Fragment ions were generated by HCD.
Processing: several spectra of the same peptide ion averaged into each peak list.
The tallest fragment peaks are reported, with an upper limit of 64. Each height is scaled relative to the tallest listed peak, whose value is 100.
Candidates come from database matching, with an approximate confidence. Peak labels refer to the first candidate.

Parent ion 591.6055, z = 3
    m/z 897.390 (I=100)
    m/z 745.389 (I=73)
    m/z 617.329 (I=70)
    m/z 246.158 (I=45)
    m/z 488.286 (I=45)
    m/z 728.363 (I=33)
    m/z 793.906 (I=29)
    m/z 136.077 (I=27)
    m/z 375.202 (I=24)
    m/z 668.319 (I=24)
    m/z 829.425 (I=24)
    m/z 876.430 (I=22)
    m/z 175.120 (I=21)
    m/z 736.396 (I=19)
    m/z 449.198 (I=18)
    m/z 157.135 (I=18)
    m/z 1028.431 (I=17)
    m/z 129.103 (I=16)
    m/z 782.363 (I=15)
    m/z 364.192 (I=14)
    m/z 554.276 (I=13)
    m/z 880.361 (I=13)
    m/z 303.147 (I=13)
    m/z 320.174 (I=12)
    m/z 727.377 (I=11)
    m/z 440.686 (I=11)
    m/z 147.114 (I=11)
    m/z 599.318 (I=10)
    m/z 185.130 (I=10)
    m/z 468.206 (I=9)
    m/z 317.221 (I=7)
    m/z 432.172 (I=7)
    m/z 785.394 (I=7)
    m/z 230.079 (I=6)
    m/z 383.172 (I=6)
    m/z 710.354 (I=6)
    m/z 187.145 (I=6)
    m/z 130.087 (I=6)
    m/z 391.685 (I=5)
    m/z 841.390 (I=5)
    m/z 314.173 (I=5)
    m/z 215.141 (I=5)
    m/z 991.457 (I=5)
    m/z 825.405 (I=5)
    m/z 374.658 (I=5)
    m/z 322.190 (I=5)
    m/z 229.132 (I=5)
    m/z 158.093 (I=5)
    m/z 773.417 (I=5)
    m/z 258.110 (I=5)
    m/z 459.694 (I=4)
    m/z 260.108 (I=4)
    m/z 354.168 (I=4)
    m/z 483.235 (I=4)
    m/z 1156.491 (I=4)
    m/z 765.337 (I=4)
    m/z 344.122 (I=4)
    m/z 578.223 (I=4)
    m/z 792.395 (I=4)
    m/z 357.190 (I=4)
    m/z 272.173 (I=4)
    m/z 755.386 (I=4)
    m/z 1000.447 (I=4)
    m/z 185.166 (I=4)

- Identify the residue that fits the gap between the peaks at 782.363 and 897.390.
  Here the gap is 115.027, a match for aspartate (D) with its residue mass of 115.027.

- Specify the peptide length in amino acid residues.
  Its length is 14 residues.

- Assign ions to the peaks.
  136.08 -> Y immonium, 158.09 -> y1-NH3+, 175.12 -> y1+, 229.13 -> y2-NH3+, 230.08 -> internal ND, 246.16 -> y2+, 258.11 -> internal QE, 260.11 -> internal MQ, 303.15 -> b2-NH3+, 314.17 -> internal LEA, 320.17 -> b2+, 344.12 -> internal NND, 357.19 -> y3-H2O+, 364.19 -> y6-H2O++, 375.20 -> y3+, 383.17 -> b6-NH3++, 391.69 -> b6++, 440.69 -> b7-NH3++, 449.20 -> b7++, 483.24 -> b3+, 488.29 -> y4+, 554.28 -> b4+, 599.32 -> y5-H2O+, 617.33 -> y5+, 668.32 -> b5+, 727.38 -> y6-H2O+, 728.36 -> y6-NH3+, 745.39 -> y6+, 765.34 -> b6-NH3+, 782.36 -> b6+, 876.43 -> y7+, 880.36 -> b7-NH3+, 897.39 -> b7+, 991.46 -> y8+, 1000.45 -> a8+, 1028.43 -> b8+, 1156.49 -> b9+

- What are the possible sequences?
  YRYANNDMQELEAR 99%